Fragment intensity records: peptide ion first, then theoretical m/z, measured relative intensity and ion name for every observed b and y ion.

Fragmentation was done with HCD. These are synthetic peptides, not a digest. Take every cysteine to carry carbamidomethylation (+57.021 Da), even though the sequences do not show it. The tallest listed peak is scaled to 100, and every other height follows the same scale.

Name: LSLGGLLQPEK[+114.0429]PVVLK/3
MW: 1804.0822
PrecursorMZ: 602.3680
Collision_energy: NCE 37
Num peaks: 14
147.113 11 y1
201.123 27 b2
260.197 14 y2
359.265 8 y3
428.250 10 b5
458.334 2 y4
512.313 28 y8²⁺
541.334 6 b6
555.386 54 y5
797.524 14 y6
926.567 6 y7
1023.620 100 y8
1151.678 7 y9
1264.762 5 y10

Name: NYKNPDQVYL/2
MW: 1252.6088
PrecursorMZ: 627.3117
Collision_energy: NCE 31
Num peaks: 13
132.102 9 y1
278.114 17 b2
295.165 100 y2
366.669 16 b6²⁺
406.208 10 b3
430.698 31 b7²⁺
480.233 10 b8²⁺
520.251 28 b4
732.331 23 b6
734.372 5 y6
860.390 66 b7
959.458 67 b8
976.510 7 y8

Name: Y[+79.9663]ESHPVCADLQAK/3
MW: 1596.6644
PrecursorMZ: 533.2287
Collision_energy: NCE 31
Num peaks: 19
147.113 25 y1
218.150 21 y2
346.208 12 y3
373.080 23 b2
403.197 11 y7²⁺
459.293 38 y4
501.258 37 y9²⁺
569.787 10 y10²⁺
574.320 47 y5
597.170 26 b4
613.303 35 y11²⁺
645.357 68 y6
677.825 16 y12²⁺
694.223 5 b5
793.292 46 b6
805.387 55 y7
904.456 10 y8
953.322 4 b7
1001.508 100 y9